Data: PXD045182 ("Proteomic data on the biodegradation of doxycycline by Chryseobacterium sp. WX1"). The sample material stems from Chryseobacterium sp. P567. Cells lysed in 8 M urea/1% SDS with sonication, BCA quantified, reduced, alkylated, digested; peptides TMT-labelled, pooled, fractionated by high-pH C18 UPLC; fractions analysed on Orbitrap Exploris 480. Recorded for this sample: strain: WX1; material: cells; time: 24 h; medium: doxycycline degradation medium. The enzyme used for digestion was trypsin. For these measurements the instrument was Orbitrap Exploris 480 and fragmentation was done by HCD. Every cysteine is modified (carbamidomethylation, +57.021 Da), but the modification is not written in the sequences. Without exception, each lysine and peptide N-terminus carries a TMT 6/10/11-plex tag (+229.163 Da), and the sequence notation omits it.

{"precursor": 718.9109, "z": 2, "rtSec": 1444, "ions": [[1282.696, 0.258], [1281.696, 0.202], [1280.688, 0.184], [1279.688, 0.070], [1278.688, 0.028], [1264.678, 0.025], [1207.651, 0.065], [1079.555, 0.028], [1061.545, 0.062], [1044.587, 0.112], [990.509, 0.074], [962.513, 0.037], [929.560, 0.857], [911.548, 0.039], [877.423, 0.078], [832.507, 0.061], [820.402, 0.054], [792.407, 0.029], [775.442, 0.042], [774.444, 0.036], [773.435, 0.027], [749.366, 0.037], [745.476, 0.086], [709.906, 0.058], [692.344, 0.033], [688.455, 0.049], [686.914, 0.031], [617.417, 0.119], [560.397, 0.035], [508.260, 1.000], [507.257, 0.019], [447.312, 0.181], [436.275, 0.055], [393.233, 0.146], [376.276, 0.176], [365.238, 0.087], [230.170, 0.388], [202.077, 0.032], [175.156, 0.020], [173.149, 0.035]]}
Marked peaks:
- whole tag, 230.170
- a1, 365.238
- y1, 376.276
- b1, 393.233
- y2, 447.312
- b2, 508.260
- y3, 560.397
- y4, 617.417
- y5, 688.455
- b4, 692.344
- parent-H2O++, 709.906
- y6, 745.476
- b5, 749.366
- a6, 792.407
- b6, 820.402
- y7, 832.507
- b7, 877.423
- y8-H2O, 911.548
- y8, 929.560
- a8, 962.513
- b8, 990.509
- y9, 1044.587
- b9, 1061.545
Assignment: YDPSGAGIAK (confidence 0.99)
Molecular formula: C59[13C]8H107N13[15N]2O19; Precursor error: -0.3 ppm; Intensity explained: 77%; Bonds covered: 9 of 9; From protein: Polyisoprenoid-binding protein (EU348_06245, A0A411DKB9); Neutral mass: 1435.807 Da